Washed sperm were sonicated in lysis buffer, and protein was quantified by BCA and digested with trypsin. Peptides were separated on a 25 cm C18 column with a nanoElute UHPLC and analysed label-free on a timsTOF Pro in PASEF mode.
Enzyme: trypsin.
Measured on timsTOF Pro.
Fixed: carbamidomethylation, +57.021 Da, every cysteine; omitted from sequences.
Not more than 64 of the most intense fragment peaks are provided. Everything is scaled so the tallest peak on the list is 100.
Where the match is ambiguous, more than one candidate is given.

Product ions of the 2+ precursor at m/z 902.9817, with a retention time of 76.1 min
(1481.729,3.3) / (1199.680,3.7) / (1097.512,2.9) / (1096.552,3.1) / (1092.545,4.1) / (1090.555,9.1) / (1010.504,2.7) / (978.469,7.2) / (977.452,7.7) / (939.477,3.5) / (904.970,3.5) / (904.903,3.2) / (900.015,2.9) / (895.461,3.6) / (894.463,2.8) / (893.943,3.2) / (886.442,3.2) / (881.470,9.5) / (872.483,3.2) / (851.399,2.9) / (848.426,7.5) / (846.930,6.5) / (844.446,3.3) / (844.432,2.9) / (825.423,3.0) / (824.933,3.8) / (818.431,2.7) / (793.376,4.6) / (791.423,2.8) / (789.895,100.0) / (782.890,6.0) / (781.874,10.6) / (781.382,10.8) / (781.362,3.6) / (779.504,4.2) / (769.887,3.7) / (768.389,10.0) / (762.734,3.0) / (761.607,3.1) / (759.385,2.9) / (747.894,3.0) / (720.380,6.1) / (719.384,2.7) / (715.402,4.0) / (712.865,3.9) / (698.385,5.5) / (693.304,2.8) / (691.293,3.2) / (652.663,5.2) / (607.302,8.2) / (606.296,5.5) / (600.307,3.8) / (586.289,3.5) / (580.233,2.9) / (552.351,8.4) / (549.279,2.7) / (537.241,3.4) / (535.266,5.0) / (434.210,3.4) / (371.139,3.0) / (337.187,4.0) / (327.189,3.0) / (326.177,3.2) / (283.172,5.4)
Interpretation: ILPGK(carb)YLEEIATQMR
Match confidence: 0.90
Close rivals: nothing close
Elemental formula: C80H133N21O24S; Mass error: -3.6 ppm; Bond coverage: 10 of 14; Observed mass: 1803.949 Da; Order not fixed by the main ion series: L7-E8, Q13-R15
Annotation:
mz,ion
434.210,y3+
535.266,y4+
552.351,b5+
606.296,y5+
698.385,b6-NH3+
712.865,y11++
715.402,b6+
719.384,y6+
781.382,y13-NH3++
789.895,y13++
848.426,y7+
894.463,parent-NH3++
1090.555,y9+
1199.680,b10+
1481.729,y12+